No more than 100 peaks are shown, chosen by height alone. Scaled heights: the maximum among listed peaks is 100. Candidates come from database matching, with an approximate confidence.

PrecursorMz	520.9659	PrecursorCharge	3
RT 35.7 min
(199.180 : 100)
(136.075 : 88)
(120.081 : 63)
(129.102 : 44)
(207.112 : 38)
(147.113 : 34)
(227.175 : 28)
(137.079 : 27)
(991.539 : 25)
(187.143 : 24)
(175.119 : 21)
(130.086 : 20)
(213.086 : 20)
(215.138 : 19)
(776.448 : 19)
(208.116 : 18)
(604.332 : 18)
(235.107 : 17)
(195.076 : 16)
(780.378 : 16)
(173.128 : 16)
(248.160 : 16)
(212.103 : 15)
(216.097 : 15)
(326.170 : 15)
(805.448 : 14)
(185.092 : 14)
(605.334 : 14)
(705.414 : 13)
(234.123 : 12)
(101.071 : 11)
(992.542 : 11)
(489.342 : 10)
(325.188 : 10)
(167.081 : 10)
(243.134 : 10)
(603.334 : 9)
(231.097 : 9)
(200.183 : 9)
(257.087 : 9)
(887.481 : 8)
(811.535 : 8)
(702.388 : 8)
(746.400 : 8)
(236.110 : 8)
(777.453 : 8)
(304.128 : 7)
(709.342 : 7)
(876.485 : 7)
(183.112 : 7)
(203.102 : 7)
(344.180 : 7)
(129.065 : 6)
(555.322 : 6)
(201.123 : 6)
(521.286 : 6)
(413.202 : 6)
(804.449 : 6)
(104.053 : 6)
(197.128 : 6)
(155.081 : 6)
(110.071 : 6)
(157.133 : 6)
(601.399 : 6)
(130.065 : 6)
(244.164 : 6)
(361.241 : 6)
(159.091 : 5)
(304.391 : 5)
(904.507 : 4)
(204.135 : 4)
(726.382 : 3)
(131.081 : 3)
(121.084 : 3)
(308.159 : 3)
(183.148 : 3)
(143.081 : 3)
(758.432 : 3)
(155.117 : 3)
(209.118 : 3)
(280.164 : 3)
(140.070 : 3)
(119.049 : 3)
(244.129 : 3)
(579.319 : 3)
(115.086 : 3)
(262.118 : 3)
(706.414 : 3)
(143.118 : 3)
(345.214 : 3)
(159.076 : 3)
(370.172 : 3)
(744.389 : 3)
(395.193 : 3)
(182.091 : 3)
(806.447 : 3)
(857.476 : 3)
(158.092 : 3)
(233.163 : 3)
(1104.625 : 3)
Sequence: LLETLSQATDKLTK
Certainty: 99%
Molecular formula: C68H121N17O24
Calculated monoisotopic mass: 1559.8770 Da
Matched intensity: 34%
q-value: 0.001
Observed mass: 1559.876 Da
Residues whose order the peaks leave open: T9-D10
Assignments: 147.113 is y1, 248.160 is y2, 361.241 is y3, 489.342 is y4, 705.414 is y6, 776.448 is y7, 904.507 is y8, 991.539 is y9, 1104.625 is y10, 603.334 is y11^2, 227.175 is b2, 129.102 is y1-18, 130.086 is y1-17, 758.432 is y7-18, 887.481 is y8-17, 199.180 is a2, 326.170 is int. LET-18, 344.180 is int. LET, 101.071 is imm Q, 200.183 is a2 13C, 706.414 is y6 13C, 777.453 is y7 13C, 992.542 is y9 13C

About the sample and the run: The sample was taken from Prorocentrum donghaiense. Conditions of this sample: material: cells (field phytoplankton); setting: coastal sea, dinoflagellate bloom area; extract: tryptic peptides, high-pH reversed-phase fraction. The peptides come from proteins digested with trypsin. Fragment spectra were generated by HCD and measured on Q Exactive HF.